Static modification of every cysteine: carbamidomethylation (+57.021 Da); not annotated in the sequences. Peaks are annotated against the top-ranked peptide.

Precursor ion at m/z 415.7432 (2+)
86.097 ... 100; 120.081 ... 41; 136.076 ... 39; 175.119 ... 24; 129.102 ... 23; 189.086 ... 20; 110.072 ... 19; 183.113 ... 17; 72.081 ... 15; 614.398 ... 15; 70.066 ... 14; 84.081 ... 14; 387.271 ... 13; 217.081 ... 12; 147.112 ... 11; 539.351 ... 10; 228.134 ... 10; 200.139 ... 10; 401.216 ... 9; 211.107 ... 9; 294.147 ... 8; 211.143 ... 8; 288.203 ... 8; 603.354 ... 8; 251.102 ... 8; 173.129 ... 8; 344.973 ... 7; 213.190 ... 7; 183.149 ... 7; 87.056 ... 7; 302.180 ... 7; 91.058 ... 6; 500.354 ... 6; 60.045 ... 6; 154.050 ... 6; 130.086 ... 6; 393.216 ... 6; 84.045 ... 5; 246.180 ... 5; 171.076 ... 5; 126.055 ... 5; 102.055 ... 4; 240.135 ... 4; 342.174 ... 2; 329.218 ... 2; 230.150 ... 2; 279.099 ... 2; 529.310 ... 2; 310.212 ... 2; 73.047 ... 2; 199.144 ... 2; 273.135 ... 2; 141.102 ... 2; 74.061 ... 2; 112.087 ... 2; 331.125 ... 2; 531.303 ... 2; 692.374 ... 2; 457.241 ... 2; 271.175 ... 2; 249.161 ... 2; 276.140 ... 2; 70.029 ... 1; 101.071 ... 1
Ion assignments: {"175.119": "y_1 +R", "288.203": "y_2 +L", "387.271": "y_3 +V", "500.354": "y_4 +I", "614.398": "y_5 +N", "217.081": "b_2 +SE", "331.125": "b_3 +N", "271.175": "y_2-NH3", "60.045": "a_1", "189.086": "a_2", "72.081": "imm. V", "84.045": "imm. E-H2O", "86.097": "imm. L/I", "87.056": "imm. N", "102.055": "imm. E", "112.087": "imm. R-NH3"}
Interpretation: SENIVLR (90%)
PTMs: none | Elemental formula: C35H63N11O12 | Intensity explained: 39% | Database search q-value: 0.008 | Measured neutral mass: 829.472 Da | Stretches of unproven order: S1-E2

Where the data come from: Species of origin: Dreissena polymorpha. The digesting enzyme was trypsin. Data were collected on Q Exactive HF.